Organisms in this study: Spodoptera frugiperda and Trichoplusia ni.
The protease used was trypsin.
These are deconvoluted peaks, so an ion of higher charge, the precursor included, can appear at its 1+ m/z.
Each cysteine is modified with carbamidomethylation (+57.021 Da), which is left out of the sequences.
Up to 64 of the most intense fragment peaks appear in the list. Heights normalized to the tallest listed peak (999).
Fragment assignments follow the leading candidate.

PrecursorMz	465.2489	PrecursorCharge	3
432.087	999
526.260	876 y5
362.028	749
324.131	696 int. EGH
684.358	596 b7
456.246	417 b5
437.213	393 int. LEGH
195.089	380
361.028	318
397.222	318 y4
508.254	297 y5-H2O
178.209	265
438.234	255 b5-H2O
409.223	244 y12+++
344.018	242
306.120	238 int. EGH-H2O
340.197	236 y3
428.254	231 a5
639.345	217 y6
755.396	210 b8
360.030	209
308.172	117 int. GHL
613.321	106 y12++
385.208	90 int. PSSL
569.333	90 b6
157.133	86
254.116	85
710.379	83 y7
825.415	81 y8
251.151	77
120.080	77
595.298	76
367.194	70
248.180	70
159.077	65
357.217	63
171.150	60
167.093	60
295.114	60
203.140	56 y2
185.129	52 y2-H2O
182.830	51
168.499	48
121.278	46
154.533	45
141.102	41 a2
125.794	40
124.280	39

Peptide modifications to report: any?
Modifications to report: none.

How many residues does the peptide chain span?
The peptide has 14 residues.

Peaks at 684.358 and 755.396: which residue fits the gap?
With a residue mass of 71.037, alanine (A) matches the gap of 71.038.

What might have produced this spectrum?
APSSLLDALEGHLA [near certain]